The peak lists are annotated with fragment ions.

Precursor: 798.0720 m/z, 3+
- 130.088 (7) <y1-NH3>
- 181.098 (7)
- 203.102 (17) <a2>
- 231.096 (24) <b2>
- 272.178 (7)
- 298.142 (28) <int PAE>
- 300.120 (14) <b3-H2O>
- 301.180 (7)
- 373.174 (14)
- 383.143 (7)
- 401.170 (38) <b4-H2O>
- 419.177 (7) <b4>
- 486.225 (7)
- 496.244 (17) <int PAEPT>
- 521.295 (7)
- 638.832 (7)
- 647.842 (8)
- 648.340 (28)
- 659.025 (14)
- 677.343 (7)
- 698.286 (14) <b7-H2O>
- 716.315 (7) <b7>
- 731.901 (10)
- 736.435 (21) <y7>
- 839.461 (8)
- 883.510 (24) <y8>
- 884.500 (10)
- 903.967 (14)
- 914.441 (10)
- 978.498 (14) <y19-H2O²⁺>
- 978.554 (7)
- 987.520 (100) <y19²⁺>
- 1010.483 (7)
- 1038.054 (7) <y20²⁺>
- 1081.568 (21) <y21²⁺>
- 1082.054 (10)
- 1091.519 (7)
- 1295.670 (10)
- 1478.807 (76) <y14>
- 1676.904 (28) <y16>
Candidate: TESTPAEPTPPTSNVFSIFGGKK
ID confidence: very likely
Mods: none | Formula: C107H166N26O36 | Calculated mass: 2391.1958 Da | Bond coverage: 7 of 22

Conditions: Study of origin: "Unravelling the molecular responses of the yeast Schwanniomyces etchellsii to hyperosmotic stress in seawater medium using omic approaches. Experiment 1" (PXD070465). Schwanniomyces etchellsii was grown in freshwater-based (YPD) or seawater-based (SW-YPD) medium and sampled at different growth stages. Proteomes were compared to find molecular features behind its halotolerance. Experimental condition: organism: Schwanniomyces etchellsii; strain: CECT 11406; material: yeast cells. Protein cleavage by trypsin. Mass spectrometer used: TripleTOF 6600+.